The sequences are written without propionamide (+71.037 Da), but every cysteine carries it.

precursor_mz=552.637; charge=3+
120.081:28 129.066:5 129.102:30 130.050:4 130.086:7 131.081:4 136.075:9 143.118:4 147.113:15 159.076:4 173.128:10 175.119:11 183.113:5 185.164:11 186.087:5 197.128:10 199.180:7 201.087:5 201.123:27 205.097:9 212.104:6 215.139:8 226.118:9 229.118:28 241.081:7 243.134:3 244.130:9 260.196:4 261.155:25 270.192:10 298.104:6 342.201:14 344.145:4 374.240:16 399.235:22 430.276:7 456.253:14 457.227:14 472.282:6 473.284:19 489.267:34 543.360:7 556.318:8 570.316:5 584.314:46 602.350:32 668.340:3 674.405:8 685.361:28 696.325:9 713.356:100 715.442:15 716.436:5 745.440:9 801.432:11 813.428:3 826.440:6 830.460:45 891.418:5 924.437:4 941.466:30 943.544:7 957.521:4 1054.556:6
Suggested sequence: RLEGQEIDLIDLNK, 99%
Formula: C71H122N20O25
Calculated mass: 1654.8890 Da
Explained intensity: 70%
Cleavages seen: 12 of 13
Protein: Putative septum site-determining protein MinD (minD, A0A891ZP73)
Residues whose order the peaks leave open: R1-L2
Fragment assignments:
120.081 28 ?
129.066 5 ?
129.102 30 y_1-18
130.050 4 ?
130.086 7 y_1-17
131.081 4 y_2^2+
136.075 9 ?
143.118 4 ?
147.113 15 y_1
159.076 4 ?
173.128 10 ?
175.119 11 ?
183.113 5 ?
185.164 11 ?
186.087 5 int(GQ)
197.128 10 ?
199.180 7 ?
201.087 5 ?
201.123 27 int(ID-28)
205.097 9 ?
212.104 6 ?
215.139 8 int(LE-28)
226.118 9 ?
229.118 28 int(ID)
241.081 7 ?
243.134 3 int(LE)
244.130 9 y_2-17
260.196 4 ?
261.155 25 y_2
270.192 10 b_2
298.104 6 ?
342.201 14 int(IDL)
344.145 4 ?
374.240 16 y_3
399.235 22 b_3
430.276 7 ?
456.253 14 b_4
457.227 14 int(DLID)
472.282 6 ?
473.284 19 ?
489.267 34 y_4
543.360 7 ?
556.318 8 a_5
570.316 5 ?
584.314 46 b_5
602.350 32 y_5
668.340 3 ?
674.405 8 ?
685.361 28 a_6
696.325 9 b_6-17
713.356 100 b_6
715.442 15 ?
716.436 5 ?
745.440 9 ?
801.432 11 ?
813.428 3 y_7-17
826.440 6 b_7
830.460 45 y_7
891.418 5 ?
924.437 4 b_8-17
941.466 30 b_8
943.544 7 y_8
957.521 4 ?
1054.556 6 b_9

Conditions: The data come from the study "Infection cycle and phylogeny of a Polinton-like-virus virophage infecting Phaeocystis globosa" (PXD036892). The study isolates and characterises a virophage (PgVV-14T) that co-infects the alga Phaeocystis globosa together with the giant virus PgV-14T. Proteomics was done on purified viral particles, a virophage-only lysate, and infected versus control cells at early, middle and late infection (4, 6 and 8 h). The sample: method: Q Exactive HF. Enzymatic digestion was performed using trypsin. The method of fragmentation was HCD.